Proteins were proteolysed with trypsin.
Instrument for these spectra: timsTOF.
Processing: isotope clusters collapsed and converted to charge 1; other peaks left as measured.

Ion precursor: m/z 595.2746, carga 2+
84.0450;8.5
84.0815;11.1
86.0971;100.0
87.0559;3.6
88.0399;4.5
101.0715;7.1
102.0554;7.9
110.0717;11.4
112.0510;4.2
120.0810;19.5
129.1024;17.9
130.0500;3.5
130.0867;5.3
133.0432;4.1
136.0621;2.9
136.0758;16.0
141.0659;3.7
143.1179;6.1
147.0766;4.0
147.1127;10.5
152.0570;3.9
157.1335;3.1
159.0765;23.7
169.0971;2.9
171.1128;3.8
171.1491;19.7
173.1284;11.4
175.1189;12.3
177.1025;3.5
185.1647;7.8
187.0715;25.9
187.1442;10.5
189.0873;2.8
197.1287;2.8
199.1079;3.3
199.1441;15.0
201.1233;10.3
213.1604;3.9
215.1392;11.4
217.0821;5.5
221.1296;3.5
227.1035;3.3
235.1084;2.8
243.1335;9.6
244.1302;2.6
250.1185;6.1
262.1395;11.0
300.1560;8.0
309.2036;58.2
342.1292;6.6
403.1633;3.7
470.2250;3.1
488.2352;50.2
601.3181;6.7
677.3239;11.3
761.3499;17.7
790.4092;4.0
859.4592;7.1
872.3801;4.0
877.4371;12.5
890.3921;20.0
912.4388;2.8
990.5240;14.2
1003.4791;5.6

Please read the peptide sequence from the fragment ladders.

Precursor neutral mass is 1188.535 Da (m/z 595.2746, charge state 2+).

In the y series, reading runs from the C-terminus and begins at water plus a proton (19.018):
y1 147.1127: +128.0949 = K
y2 262.1395: +115.0268 = D
y4 488.2352: +226.0957 = a gap, perhaps E + P
y5 601.3181: +113.0829 = L/I
y6 761.3499: +160.0318 = C(+57.02)
y7 890.3921: +129.0422 = E
y8 1003.4791: +113.0870 = L/I
Difference between MH+ and the last y ion: 186.06 = a gap, perhaps W, or A + D, or E + G

Reading from the N-terminal end, the b series starts at a proton (1.007):
b(n) 187.0715: +186.0642 = a gap, perhaps W, or A + D, or E + G
b(n) 300.1560: +113.0845 = L/I

The steps fix [186.0642]LEC[Carbamidomethyl]L[226.0957]DK, where a mass stands for residues that they leave open. I and L are not distinguished.

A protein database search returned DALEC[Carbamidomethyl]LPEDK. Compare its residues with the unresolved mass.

186.0642 = DA (calculated 186.064)
226.0957 = PE (calculated 226.095)
The peptide's calculated mass is 1188.533 Da.

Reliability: very strong
What each peak is:
y1: 147.1127
y2: 262.1395
y4: 488.2352
y5: 601.3181
y6: 761.3499
y7: 890.3921
y8: 1003.4791
b2: 187.0715
b3: 300.1560
y1-H2O: 129.1024
y1-NH3: 130.0867
y2-H2O: 244.1302
y4-H2O: 470.2250
y7-H2O: 872.3801
a1: 88.0399
a2: 159.0765
internal-PE-CO: 199.1079
internal-LE-CO: 215.1392
internal-PE: 227.1035
internal-LE: 243.1335
internal-PED: 342.1292
internal-LEC[Carbamidomethyl]: 403.1633
immonium E-H2O: 84.0450
immonium K-NH3: 84.0815
immonium L/I: 86.0971
immonium E: 102.0554
immonium C(cam): 133.0432